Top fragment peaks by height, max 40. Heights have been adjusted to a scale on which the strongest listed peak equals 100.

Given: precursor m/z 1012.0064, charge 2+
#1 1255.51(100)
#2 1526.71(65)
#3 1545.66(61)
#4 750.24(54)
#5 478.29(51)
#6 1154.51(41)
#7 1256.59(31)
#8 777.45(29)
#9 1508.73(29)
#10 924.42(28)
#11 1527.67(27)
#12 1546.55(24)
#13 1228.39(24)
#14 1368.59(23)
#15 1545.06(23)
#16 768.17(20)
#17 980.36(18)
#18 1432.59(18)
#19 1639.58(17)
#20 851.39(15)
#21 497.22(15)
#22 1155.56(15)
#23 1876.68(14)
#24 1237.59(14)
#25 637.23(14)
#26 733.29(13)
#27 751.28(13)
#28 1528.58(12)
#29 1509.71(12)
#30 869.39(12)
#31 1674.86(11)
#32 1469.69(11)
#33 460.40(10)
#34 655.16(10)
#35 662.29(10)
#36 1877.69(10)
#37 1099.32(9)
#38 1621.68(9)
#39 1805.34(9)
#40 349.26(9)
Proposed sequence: [Acetyl]-VNQIGTLTETFDAIEMAK (confidence 0.85)
Mods: acetylation on the N-terminus
Molecular formula: C88H143N21O31S
Calculated monoisotopic mass: 2021.9980 Da
Explained intensity: 78%
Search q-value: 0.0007
Organism: Bacillus subtilis
Order not fixed by the main ion series: V1-I4, E9-T10, M16-K18
Annotation: 349.26 (y3), 478.29 (y4), 497.22 (b4), 637.23 (b6-H2O), 655.16 (b6), 662.29 (y6), 750.24 (b7-H2O), 777.45 (y7), 851.39 (b8-H2O), 869.39 (b8), 924.42 (y8), 980.36 (b9-H2O), 1154.51 (y10), 1155.56 (y10 13C), 1237.59 (y11-H2O), 1255.51 (y11), 1256.59 (y11 13C), 1368.59 (y12), 1432.59 (b13), 1469.69 (y13), 1508.73 (y14-H2O), 1509.71 (y14-H2O 13C), 1526.71 (y14), 1545.66 (b14), 1546.55 (b14 13C), 1621.68 (y15-H2O), 1674.86 (b15)

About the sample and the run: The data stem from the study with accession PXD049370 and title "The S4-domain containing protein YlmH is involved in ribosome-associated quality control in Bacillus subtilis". The sample originates from Bacillus subtilis subsp. subtilis str. 168. Sample details: strain: 168; material: cells; medium: LB; extract: anti-FLAG affinity pull-down, in-gel tryptic digest. Digested with trypsin. The mass spectrometer was Q Exactive Plus. Expect fragment mass errors of up to 0.5 m/z.